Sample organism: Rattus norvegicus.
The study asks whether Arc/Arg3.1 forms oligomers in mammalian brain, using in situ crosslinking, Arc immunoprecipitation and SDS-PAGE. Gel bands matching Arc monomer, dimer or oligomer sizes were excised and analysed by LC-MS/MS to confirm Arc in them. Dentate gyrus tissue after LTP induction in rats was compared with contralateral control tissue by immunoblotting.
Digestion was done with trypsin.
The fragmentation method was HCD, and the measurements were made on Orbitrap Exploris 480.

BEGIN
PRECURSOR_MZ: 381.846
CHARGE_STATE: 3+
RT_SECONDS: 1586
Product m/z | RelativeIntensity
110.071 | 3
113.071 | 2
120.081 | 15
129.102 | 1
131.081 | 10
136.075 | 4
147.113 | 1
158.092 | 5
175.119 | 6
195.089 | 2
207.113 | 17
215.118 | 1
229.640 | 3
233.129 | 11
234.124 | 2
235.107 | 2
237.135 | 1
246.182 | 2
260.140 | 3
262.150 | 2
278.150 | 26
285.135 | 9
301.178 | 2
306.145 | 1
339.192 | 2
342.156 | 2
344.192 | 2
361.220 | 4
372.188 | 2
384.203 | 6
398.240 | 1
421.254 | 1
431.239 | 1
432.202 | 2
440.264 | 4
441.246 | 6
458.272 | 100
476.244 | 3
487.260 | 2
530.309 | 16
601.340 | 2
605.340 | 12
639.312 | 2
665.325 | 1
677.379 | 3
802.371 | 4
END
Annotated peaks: [(120.081, "imm F"), (175.119, "y1"), (158.092, "y1-17"), (361.220, "y3"), (802.371, "y6"), (136.075, "imm Y"), (476.244, "y4"), (110.071, "imm H"), (639.312, "y5"), (262.150, "y2"), (342.156, "b3"), (344.192, "y3-17")]
Suggested sequence: FGHYYDVSR [0.99]
Elemental formula: C53H70N14O15
Calculated monoisotopic mass: 1142.5145 Da
Share of listed intensity explained: 16%
Bond coverage: 6 of 8
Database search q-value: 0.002